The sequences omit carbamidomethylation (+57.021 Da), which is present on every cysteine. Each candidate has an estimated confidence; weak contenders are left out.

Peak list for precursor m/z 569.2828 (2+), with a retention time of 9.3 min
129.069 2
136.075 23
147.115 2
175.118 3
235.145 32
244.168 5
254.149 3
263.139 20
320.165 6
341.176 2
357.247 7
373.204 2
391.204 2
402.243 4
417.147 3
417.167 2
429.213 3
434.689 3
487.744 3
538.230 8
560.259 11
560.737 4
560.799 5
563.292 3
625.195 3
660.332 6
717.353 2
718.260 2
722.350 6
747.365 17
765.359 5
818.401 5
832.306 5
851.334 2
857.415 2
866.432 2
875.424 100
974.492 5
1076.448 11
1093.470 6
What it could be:
* YVGASEENIR 99%
Modified residues: none; Formula: C48H76N14O18; Calculated mass: 1136.5462 Da; Share of listed intensity explained: 67%; Bond coverage: 7 of 9; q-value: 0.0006; Measured neutral mass: 1136.551 Da; Order taken from the database: N8-I9
Ions assigned: 175.118 = y1, 402.243 = y3, 660.332 = y5, 747.365 = y6, 818.401 = y7, 875.424 = y8, 974.492 = y9, 487.744 = y9++, 263.139 = b2, 320.165 = b3, 857.415 = y8-H2O, 429.213 = y8-H2O++, 235.145 = a2, 136.075 = imm. Y

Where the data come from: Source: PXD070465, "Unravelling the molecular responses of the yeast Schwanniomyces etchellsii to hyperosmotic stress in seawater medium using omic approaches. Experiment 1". The sample: organism: Schwanniomyces etchellsii; strain: CECT 11406; material: yeast cells. The protease here was trypsin. These spectra were measured on TripleTOF 6600+.